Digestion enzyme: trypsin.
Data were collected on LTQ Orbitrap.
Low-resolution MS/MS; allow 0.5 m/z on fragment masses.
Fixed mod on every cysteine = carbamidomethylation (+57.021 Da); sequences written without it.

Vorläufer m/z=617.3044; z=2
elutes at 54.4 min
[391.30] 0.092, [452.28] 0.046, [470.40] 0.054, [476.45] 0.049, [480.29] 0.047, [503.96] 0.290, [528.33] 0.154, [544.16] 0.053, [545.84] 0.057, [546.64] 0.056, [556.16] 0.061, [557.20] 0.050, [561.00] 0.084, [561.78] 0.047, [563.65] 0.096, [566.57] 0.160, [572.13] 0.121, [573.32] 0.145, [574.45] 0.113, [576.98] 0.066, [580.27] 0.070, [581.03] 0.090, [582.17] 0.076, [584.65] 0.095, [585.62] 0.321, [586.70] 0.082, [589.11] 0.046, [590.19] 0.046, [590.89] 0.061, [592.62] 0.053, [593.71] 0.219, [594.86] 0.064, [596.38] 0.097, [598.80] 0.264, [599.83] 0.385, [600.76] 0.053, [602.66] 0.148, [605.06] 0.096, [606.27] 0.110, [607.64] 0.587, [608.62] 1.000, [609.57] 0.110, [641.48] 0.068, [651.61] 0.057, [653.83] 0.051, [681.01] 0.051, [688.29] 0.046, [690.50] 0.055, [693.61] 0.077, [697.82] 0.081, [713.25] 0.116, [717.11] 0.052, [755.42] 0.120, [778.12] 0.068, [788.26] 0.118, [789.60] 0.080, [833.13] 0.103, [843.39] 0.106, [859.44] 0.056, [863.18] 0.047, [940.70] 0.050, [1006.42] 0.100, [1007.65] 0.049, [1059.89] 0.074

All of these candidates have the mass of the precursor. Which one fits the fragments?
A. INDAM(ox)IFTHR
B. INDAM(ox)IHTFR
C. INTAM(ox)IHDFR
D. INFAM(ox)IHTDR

Selected: D, INFAM(ox)IHTDR. Number of matched b and y ions: 4 for A, 4 for B, 5 for C and 11 for D.

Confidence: 0.99
Explained peaks: y3 = 391.30, y8++ = 503.96, y4 = 528.33, y9++ = 561.00, parent-H2O++ = 608.62, b6-H2O = 688.29, y6 = 788.26, b7 = 843.39, y7 = 859.44, y8 = 1006.42